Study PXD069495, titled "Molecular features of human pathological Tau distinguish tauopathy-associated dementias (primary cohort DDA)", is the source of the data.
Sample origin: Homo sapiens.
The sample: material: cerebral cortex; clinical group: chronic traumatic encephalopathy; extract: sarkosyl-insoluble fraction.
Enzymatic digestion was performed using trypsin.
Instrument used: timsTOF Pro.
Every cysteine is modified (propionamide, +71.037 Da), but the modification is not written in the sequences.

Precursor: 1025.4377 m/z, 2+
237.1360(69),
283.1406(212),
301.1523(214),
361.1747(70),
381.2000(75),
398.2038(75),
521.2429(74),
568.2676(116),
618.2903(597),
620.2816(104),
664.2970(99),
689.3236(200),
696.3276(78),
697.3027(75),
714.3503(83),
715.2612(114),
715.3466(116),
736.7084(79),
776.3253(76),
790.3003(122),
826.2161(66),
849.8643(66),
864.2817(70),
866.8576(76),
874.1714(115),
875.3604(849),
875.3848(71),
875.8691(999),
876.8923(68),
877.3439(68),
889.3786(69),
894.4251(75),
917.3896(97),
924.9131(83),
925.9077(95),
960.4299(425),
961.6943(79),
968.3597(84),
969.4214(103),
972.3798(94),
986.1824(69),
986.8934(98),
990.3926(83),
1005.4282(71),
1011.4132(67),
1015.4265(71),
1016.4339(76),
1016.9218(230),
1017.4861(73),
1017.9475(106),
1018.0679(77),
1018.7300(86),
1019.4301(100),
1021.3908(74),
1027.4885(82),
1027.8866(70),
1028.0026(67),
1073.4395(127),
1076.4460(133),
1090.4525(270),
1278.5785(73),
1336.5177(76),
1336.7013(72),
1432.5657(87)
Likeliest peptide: NSVPTSQCSDPCAPNEMK 0.99
Modified residues: only the fixed ones | Theoretical neutral mass: 2048.8602 Da | Precursor mass error: +0.3 ppm | Bonds covered: 9 of 17 | Protein's organism: Homo sapiens | Order not shown by the fragments: N1-S2, S6-Q7, C8-D10, P11-C12, N15-K18
Peak labels:
y(4) 521.2429
y(5) +P 618.2903
y(6) +A 689.3236
y(8) +PC 960.4299
y(11) +CSD 1336.5177
y(13) 2+ +SQ 776.3253
y(15) 2+ +PT 875.3604
y(16) 2+ +V 924.9131
b(3) +NSV 301.1523
b(4) +P 398.2038
b(7) +TSQ 714.3503
b(10) +CSD 1090.4525
b(13) +PCA 1432.5657
y(15)-NH3 2+ 866.8576
b(3)-H2O 283.1406
b(6)-H2O 568.2676
b(7)-H2O 696.3276
b(7)-NH3 697.3027
b(10)-NH3 1073.4395
precursor-H2O 2+ 1016.4339
precursor-NH3 2+ 1016.9218
y(15) 2+ iso1 875.8691